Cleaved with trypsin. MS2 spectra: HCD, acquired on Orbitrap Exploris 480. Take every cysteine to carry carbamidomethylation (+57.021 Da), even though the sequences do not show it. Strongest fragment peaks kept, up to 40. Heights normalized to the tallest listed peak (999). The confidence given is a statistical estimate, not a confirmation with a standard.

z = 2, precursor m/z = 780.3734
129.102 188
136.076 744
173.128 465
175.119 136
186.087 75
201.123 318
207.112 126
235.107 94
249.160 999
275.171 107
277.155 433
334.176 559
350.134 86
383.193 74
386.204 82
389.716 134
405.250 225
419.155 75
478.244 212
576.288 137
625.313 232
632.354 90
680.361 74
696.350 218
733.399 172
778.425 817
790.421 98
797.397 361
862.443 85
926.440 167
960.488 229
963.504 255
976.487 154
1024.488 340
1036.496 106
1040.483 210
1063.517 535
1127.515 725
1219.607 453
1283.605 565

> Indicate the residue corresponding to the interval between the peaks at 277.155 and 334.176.
Spacing 57.021 -> glycine (G), residue mass 57.021.

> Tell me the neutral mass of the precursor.
Multiplying (m/z − 1.00728) by 2 gives a neutral mass of 1558.732 Da.

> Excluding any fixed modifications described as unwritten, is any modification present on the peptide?
Yes, this peptide carries oxidation on M13.

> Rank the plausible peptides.
YIGVSNETAFGVM(+15.99)R, 0.90

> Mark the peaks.
136.08 is Imm-Y, 175.12 is y1, 249.16 is a2, 277.16 is b2, 334.18 is b3, 478.24 is y4, 625.31 is y5, 632.35 is y6-CH4SO, 696.35 is y6, 733.40 is y7-CH4SO, 797.40 is y7, 862.44 is y8-CH4SO, 926.44 is y8, 976.49 is y9-CH4SO, 1040.48 is y9, 1063.52 is y10-CH4SO, 1127.52 is y10, 1219.61 is y12-CH4SO, 1283.61 is y12

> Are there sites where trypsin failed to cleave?
The peptide contains none.

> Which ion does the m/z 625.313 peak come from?
That peak, m/z 625.313, is y5: the last 5 residues (FGVMR), charge 1+.